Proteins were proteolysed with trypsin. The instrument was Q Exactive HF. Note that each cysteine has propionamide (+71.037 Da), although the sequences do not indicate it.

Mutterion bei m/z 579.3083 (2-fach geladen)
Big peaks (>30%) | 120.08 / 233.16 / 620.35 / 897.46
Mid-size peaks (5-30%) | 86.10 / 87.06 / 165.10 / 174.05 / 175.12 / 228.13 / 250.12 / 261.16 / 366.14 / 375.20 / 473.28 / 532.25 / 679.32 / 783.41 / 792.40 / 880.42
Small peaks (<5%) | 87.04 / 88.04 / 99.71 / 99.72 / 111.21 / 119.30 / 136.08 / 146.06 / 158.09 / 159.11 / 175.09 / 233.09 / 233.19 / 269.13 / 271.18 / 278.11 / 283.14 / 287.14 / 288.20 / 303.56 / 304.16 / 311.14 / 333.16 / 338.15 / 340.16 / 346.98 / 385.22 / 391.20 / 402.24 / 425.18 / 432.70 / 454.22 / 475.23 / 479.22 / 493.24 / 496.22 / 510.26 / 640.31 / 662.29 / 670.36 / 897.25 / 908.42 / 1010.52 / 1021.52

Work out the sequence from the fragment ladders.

The 2+ precursor at m/z 579.3083 corresponds to a neutral mass of 1156.602 Da.

Beginning at water plus a proton (19.018), read the y ions from the C-terminus:
y1 175.12: +156.10 = R
y2 288.20: +113.08 = L/I
y3 402.24: +114.04 = N
y4 473.28: +71.04 = A
y5 620.35: +147.07 = F
y6 783.41: +163.06 = Y
y7 897.46: +114.05 = N
Step from the last y ion to MH+: 260.15 = a gap consistent with F + L/I

Take a proton (1.007) as the start and read the b series from the N-terminus:
b2 261.16: +260.15 = a gap consistent with F + L/I
b3 375.20: +114.04 = N

What the steps support is [260.15 Da]NYFANLR; they leave the rest open. Mass does not tell L from I, so L stands for either.

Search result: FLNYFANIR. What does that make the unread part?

260.15 Da is FL, whose residues add up to 260.152.
The peptide's calculated mass is 1156.603 Da.

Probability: 0.99
Labelled peaks: F immonium = 120.08, a_2 = 233.16, y_7 = 897.46, y_5 = 620.35, L/I immonium = 86.10, y_6 = 783.41, y_4 = 473.28, b_2 = 261.16, y_1 = 175.12, int. NY-CO = 250.12, b_3 = 375.20, int. LN = 228.13, N immonium = 87.06, y_7-NH3 = 880.42, y_3 = 402.24, int. NYF = 425.18, int. NY = 278.11, Y immonium = 136.08, y_2 = 288.20, y_3-NH3 = 385.22, int. FAN = 333.16, int. YF-CO = 283.14, int. NYFA = 496.22, int. LNY = 391.20, int. YF = 311.14, y_2-NH3 = 271.18, y_1-NH3 = 158.09